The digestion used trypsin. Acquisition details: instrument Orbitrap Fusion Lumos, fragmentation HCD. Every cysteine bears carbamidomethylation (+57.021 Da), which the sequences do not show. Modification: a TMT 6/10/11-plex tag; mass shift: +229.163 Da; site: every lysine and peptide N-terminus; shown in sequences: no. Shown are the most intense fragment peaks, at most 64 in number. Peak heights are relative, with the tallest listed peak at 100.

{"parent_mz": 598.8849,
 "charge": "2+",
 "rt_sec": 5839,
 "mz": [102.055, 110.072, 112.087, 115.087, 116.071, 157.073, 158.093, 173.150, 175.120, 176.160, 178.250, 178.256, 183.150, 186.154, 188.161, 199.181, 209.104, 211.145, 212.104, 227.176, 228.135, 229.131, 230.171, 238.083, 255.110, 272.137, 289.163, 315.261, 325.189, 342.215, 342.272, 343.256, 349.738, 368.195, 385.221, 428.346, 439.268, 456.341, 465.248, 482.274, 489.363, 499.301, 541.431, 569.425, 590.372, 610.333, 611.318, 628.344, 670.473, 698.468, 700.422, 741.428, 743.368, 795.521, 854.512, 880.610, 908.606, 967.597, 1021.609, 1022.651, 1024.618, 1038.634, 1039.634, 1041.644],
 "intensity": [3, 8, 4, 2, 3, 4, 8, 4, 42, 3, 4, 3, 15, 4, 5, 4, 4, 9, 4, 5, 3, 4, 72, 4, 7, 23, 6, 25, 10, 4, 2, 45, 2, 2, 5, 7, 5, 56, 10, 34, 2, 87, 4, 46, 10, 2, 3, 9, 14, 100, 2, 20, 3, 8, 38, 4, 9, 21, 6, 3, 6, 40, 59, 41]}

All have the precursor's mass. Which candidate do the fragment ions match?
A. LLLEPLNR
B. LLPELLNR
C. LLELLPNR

It's A: LLLEPLNR.

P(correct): 0.99
Fragment matches: 102.055 [immonium E] | 112.087 [immonium R-NH3] | 158.093 [y1-NH3] | 175.120 [y1] | 183.150 [int. PL-CO] | 199.181 [int. LL-CO] | 211.145 [int. PL] | 227.176 [int. LL] | 228.135 [int. LN] | 230.171 [whole tag] | 272.137 [y2-NH3] | 289.163 [y2] | 315.261 [a1] | 325.189 [int. PLN] | 343.256 [b1] | 385.221 [y3-NH3] | 428.346 [a2] | 456.341 [b2] | 482.274 [y4-NH3] | 499.301 [y4] | 541.431 [a3] | 569.425 [b3] | 590.372 [parent-NH3++] | 610.333 [y5-H2O] | 611.318 [y5-NH3] | 628.344 [y5] | 670.473 [a4] | 698.468 [b4] | 741.428 [y6] | 795.521 [b5] | 854.512 [y7] | 880.610 [a6] | 908.606 [b6] | 1022.651 [b7]